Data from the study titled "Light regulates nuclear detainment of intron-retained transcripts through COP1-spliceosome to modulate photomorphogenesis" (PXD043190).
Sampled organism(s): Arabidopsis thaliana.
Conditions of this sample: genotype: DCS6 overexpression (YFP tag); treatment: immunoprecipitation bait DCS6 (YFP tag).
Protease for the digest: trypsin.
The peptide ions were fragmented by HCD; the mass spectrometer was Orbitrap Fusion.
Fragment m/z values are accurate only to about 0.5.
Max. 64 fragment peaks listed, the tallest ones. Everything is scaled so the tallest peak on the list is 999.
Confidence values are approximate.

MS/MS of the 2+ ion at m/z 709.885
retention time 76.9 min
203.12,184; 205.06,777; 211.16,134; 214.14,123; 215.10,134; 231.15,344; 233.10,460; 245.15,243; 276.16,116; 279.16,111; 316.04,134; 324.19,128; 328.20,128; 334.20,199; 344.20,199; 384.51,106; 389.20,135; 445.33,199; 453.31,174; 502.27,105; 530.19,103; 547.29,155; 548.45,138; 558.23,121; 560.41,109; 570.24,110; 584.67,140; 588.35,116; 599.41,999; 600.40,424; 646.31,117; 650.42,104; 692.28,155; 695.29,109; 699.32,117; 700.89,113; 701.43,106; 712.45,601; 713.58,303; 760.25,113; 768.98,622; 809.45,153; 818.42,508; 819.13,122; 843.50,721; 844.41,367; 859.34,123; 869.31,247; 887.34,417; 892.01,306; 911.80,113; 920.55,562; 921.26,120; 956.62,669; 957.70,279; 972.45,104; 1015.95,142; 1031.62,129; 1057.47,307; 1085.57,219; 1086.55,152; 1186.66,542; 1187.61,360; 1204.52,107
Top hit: TMTELMLPLLEK
Probability correct: 99%
PTMs: none; Calculated mass: 1417.7561 Da; Explained intensity: 50%; Cleavages seen: 9 of 11; Specificity: one end was not made by the enzyme; Residues the ladder does not order: T1-M2, E11-K12
Peak labels:
y5: 599.41
a2: 205.06
y7: 843.50
y8: 956.62
y6: 712.45
y10: 1186.66
b2: 233.10
y5 iso1: 600.40
y7 iso1: 844.41
y10 iso1: 1187.61
y6 iso1: 713.58
y8 iso1: 957.70
y9: 1085.57
b3: 334.20
y9 iso1: 1086.55
y3: 389.20
b2-H2O: 215.10
b3-H2O: 316.04
b5-H2O: 558.23
y2: 276.16
p-H2O(2+): 700.89
y4: 502.27